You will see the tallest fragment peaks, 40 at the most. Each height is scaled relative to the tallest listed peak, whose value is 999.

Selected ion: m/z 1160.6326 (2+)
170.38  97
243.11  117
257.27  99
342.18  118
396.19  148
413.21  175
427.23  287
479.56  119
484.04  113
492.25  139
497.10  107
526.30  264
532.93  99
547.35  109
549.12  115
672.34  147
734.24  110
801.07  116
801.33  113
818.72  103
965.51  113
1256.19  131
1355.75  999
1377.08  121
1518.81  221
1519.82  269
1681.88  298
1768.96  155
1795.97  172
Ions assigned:
  547.35 y5
  1355.75 y13
  1518.81 y14 +Y
  1681.88 y15 +Y
  427.23 b4
  526.30 b5 +V
  965.51 b8 +IYY
  243.11 internal-NQ
  342.18 internal-NQV
  413.21 internal-ANQV
  1519.82 y14 13C
Suggested sequence: LANQVIYYPQGNVAELSITVK
Probability: 90%
Other candidates: none
Precursor error: +1.4 ppm | Bonds covered: 6 of 20 | Protein's organism: Sparus aurata

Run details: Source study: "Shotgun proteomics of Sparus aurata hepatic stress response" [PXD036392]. The sample was prepared from Sparus aurata. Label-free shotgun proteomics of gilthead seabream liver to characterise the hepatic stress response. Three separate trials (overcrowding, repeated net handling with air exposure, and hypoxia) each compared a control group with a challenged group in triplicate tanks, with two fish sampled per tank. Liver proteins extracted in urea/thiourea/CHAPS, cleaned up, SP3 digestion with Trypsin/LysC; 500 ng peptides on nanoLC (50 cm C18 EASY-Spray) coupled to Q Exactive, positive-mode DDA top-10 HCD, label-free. Conditions of this sample: material: liver; trial: net handling; time: 45 days. The protein sample was treated with trypsin for digestion. Instrument: Q Exactive.